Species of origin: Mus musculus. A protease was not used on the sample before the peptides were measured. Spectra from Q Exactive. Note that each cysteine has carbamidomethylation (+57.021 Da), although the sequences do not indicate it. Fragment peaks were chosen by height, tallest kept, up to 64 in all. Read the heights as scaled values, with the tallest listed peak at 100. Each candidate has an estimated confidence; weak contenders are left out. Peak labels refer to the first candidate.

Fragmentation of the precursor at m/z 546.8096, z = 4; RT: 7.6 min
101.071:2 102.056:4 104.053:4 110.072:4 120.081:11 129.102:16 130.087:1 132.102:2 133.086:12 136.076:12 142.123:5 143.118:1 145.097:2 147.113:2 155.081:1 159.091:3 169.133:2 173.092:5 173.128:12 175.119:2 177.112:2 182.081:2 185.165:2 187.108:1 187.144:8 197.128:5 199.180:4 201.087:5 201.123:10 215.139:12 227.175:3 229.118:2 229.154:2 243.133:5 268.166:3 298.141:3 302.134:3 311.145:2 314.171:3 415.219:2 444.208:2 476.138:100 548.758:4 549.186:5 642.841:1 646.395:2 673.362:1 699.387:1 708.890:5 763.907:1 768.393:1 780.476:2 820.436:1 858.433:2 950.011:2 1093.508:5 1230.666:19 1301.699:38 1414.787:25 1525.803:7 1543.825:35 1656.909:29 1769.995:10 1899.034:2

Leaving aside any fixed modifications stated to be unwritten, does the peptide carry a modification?
None to report.

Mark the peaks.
{"102.056": "immonium E", "145.097": "int TA-CO", "155.081": "int TA-H2O", "173.092": "int TA", "175.119": "y1", "187.144": "a2", "197.128": "b2-H2O", "199.180": "int IL-CO", "201.087": "int AE", "215.139": "b2", "227.175": "int IL", "243.133": "int EI", "268.166": "b3-H2O", "302.134": "int TAE", "314.171": "int AEI", "415.219": "b4", "642.841": "y12-NH3²⁺", "646.395": "y5", "699.387": "y13-NH3²⁺", "763.907": "y14-NH3²⁺", "820.436": "y15-NH3²⁺", "950.011": "y17²⁺", "1230.666": "y11", "1301.699": "y12", "1414.787": "y13", "1525.803": "y14-H2O", "1543.825": "y14", "1656.909": "y15", "1769.995": "y16", "1899.034": "y17"}

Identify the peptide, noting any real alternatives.
  LTAEILELAGNAARDNKKTR	very high

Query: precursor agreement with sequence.
That is an error of +3.2 ppm, since the calculated m/z is 546.8078.

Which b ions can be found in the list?
b2 and b4.